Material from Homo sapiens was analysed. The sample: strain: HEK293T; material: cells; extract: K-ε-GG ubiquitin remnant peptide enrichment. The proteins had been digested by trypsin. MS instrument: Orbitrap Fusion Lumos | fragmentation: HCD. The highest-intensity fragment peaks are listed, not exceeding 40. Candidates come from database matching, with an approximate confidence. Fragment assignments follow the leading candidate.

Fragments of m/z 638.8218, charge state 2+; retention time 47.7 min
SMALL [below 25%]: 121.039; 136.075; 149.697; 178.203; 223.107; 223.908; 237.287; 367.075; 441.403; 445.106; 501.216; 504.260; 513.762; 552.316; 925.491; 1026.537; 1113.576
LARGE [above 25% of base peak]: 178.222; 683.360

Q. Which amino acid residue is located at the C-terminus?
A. Residue: arginine (R).

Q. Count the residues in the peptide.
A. 9 amino acid residues.

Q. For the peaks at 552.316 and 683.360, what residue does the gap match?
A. The observed gap, 131.044, agrees with the residue mass of methionine (M), 131.040.

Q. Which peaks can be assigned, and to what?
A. 136.075 -> imm(Y); 223.107 -> a2; 552.316 -> y4; 683.360 -> y5; 925.491 -> y6; 1026.537 -> y7; 1113.576 -> y8

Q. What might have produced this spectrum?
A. YSTK[+114.0429]MTYLR
Estimated confidence: 99%

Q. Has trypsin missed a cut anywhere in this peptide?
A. The peptide contains none.

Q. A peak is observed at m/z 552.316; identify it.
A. The peak at m/z 552.316 comes from y4, that is, the last 4 residues (TYLR), charge 1+.

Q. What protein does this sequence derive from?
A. Zinc finger MYM-type protein 4 (ZMYM4, Q5VZL5), residues 1416 to 1424.